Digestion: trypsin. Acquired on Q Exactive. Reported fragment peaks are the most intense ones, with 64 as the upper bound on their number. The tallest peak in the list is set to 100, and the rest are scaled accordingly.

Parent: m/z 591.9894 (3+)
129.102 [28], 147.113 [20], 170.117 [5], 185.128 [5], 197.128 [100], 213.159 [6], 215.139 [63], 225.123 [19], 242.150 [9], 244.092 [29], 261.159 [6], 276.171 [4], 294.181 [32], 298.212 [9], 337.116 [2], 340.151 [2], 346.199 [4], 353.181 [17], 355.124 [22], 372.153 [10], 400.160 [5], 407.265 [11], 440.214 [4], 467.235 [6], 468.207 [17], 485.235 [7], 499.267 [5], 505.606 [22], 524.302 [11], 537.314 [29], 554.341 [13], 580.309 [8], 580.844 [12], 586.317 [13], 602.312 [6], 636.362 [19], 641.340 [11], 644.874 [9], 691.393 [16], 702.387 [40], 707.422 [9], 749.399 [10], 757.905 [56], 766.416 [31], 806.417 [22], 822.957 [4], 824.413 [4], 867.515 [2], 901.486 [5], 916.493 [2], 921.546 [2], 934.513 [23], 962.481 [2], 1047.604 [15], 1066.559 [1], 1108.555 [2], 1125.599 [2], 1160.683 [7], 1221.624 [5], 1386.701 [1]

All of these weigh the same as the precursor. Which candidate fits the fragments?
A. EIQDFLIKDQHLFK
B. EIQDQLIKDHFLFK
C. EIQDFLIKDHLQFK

B, sequence EIQDQLIKDHFLFK. Matched b and y ions per candidate: 7 for A, 15 for B and 6 for C.

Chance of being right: 0.99
Fragment assignments: y1-H2O (129.102); y1 (147.113); a2 (215.139); b2-H2O (225.123); internal IQ (242.150); internal QD (244.092); internal FL (261.159); y2-H2O (276.171); y2 (294.181); y5²⁺ (346.199); b3-H2O (353.181); internal QDQ (372.153); internal DHF (400.160); y3 (407.265); b4-H2O (468.207); internal IQDQ (485.235); y8²⁺ (524.302); y9²⁺ (580.844); precursor-NH3³⁺ (586.317); y10-NH3²⁺ (636.362); y10²⁺ (644.874); y5 (691.393); y11²⁺ (702.387); y12-NH3²⁺ (757.905); y12²⁺ (766.416); y6 (806.417); y13²⁺ (822.957); y7 (934.513); y8 (1047.604); y9 (1160.683)